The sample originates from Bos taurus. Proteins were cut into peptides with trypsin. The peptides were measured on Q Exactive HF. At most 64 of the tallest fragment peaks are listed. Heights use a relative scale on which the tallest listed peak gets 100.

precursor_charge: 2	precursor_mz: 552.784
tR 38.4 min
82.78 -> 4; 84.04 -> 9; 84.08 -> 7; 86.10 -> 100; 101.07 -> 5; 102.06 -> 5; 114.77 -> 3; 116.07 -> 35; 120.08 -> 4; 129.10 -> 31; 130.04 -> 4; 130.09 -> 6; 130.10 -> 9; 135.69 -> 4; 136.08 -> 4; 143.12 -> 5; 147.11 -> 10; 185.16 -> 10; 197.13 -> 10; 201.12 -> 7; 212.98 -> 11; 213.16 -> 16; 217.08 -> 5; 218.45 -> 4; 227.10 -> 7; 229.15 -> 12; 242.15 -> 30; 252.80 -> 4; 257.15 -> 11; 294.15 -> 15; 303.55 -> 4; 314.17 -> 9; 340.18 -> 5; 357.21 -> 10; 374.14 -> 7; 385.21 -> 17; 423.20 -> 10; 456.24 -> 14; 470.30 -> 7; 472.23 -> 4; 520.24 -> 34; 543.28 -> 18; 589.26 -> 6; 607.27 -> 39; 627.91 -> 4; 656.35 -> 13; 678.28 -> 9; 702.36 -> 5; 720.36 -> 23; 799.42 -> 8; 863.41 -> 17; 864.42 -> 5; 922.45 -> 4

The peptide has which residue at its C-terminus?
K, lysine.

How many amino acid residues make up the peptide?
Length: 10 residues.

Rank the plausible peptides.
SPSLLSEPM(ox)K
Match confidence: 0.98
Alternatives: -

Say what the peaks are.
84.04 E-H2O immonium, 84.08 K-NH3 immonium, 86.10 L/I immonium, 102.06 E immonium, 129.10 y1-H2O, 130.09 y1-NH3, 147.11 y1, 294.15 y2, 357.21 a4, 374.14 internal EPM(ox), 385.21 b4, 456.24 y4-CH4SO, 520.24 y4, 607.27 y5, 720.36 y6

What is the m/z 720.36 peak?
That peak, m/z 720.36, is y6: the last 6 residues (LSEPMK), charge 1+.

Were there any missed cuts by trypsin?
No.